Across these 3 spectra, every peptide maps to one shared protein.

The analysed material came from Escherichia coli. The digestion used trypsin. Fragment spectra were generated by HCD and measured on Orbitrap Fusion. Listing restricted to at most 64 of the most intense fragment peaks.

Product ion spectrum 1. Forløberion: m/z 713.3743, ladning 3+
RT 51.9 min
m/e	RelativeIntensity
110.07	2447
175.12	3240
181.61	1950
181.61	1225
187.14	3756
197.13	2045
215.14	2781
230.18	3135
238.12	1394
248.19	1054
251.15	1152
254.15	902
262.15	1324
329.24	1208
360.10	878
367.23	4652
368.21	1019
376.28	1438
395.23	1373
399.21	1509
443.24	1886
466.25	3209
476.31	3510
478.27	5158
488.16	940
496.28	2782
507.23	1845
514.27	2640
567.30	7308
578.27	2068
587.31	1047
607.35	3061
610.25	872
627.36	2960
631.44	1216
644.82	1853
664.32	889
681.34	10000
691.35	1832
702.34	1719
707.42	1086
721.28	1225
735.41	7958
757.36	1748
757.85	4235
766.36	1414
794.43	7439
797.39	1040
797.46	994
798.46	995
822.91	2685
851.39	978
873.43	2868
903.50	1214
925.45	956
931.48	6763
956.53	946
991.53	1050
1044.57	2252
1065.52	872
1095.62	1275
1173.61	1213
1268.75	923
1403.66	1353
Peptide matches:
1. [+229.1629]-VFMQPASEGTGIIAGGAM[+15.9949]R, 99%
Labelled peaks:
175.12 y1
507.23 y5
578.27 y6
691.35 y7
766.36 y16++
329.24 b1
476.31 b2
607.35 b3
735.41 b4
903.50 b6
443.24 y5-CH4SO
514.27 y6-CH4SO
627.36 y7-CH4SO
797.46 y9-CH4SO
644.82 y14-H2O++
757.85 y16-NH3++
822.91 y17-H2O++
707.42 a4
798.46 y9-CH4SO iso1

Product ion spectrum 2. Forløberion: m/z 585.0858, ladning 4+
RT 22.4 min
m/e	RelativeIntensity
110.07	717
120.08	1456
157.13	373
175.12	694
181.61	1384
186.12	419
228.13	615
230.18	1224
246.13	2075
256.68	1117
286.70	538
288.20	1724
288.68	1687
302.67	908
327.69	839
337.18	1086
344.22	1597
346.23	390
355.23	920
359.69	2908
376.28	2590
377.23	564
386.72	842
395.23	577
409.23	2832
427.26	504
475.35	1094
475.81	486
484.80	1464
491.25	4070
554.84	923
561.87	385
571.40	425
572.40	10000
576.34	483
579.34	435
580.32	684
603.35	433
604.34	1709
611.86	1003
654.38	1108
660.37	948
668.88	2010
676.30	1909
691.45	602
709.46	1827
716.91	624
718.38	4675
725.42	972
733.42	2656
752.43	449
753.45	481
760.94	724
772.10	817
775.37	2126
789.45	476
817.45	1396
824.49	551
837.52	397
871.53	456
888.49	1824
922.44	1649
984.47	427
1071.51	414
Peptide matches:
1. [+229.1629]-NM[+15.9949]INVALNNGTLQHPVK[+229.1629], 99%
Labelled peaks:
376.28 y1
475.35 y2
572.40 y3
286.70 y3++
709.46 y4
355.23 y4++
837.52 y5
475.81 y6++
554.84 y8++
611.86 y9++
668.88 y10++
725.42 y11++
760.94 y12++
344.22 b1
491.25 b2
604.34 b3
718.38 b4
817.45 b5
888.49 b6
691.45 y4-H2O
603.35 y9-NH3++
660.37 y10-NH3++
716.91 y11-NH3++
752.43 y12-NH3++
427.26 b2-CH4SO
654.38 b4-CH4SO
753.45 b5-CH4SO
824.49 b6-CH4SO
576.34 a3
789.45 a5
228.13 IN internal
110.07 imm H

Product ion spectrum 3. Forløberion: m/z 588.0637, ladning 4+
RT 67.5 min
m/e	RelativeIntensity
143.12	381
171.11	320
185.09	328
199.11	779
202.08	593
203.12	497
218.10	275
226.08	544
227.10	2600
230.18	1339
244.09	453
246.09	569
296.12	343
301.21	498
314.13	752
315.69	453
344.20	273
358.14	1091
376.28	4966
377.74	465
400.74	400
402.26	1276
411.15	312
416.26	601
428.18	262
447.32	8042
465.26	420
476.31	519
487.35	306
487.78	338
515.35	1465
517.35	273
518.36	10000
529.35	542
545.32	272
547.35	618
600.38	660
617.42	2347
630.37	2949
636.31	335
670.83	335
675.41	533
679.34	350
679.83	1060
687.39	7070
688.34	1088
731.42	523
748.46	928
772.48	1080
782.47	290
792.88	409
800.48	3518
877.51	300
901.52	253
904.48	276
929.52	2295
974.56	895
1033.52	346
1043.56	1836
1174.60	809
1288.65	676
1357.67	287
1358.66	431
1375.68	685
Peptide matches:
1. [+229.1629]-ATIDGLENMNSPEMVAAK[+229.1629], 99%
Labelled peaks:
376.28 y1
447.32 y2
518.36 y3
617.42 y4
748.46 y5
877.51 y6
974.56 y7
487.78 y7++
301.21 b1
402.26 b2
515.35 b3
630.37 b4
687.39 b5
800.48 b6
929.52 b7
1043.56 b8
1174.60 b9
1288.65 b10
1375.68 b11
782.47 b6-H2O
1357.67 b11-H2O
1358.66 b11-NH3
487.35 a3
772.48 a6
901.52 a7
143.12 GL-CO internal
171.11 GL internal
185.09 SP internal
199.11 PE-CO internal
202.08 NS internal
218.10 NM-CO internal
226.08 EN-H2O internal
227.10 PE internal
244.09 EN internal
246.09 NM internal
296.12 SPE-H2O internal
314.13 SPE internal
358.14 PEM internal
428.18 NSPE internal

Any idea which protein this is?
Small ribosomal subunit protein uS5 (rpsE, P0A7W3).

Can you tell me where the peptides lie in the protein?
NMINVALNNGTLQHPVK (70-86), VFMQPASEGTGIIAGGAMR (94-112), ATIDGLENMNSPEMVAAK (139-156).

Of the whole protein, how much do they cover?
A total of 54 of 167 residues (32%).